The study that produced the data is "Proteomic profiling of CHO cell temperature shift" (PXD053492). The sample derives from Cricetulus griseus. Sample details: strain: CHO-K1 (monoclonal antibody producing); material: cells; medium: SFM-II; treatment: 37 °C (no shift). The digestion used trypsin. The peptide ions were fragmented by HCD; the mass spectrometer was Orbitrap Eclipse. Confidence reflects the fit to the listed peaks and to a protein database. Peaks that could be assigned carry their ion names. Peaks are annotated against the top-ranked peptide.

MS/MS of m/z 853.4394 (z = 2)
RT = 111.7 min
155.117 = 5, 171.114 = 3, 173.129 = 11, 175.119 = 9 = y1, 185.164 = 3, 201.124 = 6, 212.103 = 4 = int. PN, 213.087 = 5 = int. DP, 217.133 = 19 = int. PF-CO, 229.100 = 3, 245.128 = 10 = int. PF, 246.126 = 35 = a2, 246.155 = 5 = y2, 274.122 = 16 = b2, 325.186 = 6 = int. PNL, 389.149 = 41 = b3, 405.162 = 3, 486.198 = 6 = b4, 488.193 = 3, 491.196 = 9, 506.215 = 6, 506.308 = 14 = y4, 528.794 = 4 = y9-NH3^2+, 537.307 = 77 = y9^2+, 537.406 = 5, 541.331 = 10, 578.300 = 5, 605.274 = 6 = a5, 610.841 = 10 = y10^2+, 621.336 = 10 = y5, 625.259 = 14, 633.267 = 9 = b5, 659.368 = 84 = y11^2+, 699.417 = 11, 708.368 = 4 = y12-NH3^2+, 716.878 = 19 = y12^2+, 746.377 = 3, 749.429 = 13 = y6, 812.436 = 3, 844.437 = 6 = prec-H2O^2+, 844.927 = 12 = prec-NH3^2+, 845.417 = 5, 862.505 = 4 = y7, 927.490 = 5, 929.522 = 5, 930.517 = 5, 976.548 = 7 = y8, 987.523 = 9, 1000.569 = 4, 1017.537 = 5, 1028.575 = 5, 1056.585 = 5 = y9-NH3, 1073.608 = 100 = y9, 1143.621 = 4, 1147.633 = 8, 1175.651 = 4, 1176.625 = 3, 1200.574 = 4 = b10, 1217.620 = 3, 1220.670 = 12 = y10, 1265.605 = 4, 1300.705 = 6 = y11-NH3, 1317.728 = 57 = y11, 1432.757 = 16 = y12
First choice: C[+57.0215]LDPFPNLKDFLAR
Match confidence: 0.99
Mods: carbamidomethylation on C1 | Theoretical neutral mass: 1704.8658 Da | Precursor error: -0.9 ppm | Intensity explained: 79% | Cleavages seen: 11 of 13 | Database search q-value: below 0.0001 | Precursor neutral mass: 1704.864 Da